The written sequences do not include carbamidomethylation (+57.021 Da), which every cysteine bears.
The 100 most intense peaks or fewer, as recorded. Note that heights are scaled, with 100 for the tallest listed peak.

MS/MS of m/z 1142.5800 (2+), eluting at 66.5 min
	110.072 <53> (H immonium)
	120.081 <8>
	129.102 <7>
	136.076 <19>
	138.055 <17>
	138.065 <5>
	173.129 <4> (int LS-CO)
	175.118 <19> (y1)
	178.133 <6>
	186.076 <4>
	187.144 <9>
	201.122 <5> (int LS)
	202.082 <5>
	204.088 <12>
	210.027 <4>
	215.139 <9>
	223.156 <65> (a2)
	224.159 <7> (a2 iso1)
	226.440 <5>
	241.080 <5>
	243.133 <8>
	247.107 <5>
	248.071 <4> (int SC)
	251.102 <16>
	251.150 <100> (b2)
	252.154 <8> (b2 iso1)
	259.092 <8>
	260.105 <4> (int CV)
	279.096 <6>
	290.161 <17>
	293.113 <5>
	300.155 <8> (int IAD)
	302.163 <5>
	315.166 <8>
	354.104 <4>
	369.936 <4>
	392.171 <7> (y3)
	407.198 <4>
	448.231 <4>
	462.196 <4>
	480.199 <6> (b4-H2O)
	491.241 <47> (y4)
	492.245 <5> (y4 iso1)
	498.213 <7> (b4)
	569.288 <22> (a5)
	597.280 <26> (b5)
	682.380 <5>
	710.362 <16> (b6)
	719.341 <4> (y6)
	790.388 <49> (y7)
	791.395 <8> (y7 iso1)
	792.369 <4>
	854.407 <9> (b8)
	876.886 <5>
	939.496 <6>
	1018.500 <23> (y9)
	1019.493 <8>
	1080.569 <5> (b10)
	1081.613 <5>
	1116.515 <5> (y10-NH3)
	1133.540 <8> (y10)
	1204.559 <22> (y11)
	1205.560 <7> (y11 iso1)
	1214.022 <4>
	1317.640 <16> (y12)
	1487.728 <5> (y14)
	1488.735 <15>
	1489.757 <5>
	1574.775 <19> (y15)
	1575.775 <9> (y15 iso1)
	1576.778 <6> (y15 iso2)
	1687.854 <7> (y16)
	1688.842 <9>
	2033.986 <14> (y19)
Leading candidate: HLSCVLSGLIADLDALDVCGR
Est. probability: 0.99
Other candidates: none in contention
PTMs: only the fixed ones | Chemical formula: C96H162N28O32S2 | Theoretical neutral mass: 2283.1351 Da | Backbone bonds with an ion: 15 of 20 | Organism: Homo sapiens | Measured neutral mass: 2283.145 Da

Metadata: Source species: Homo sapiens. Sample conditions: material: ejaculated spermatozoa. Digestion was done with trypsin. How were the ions fragmented? By HCD.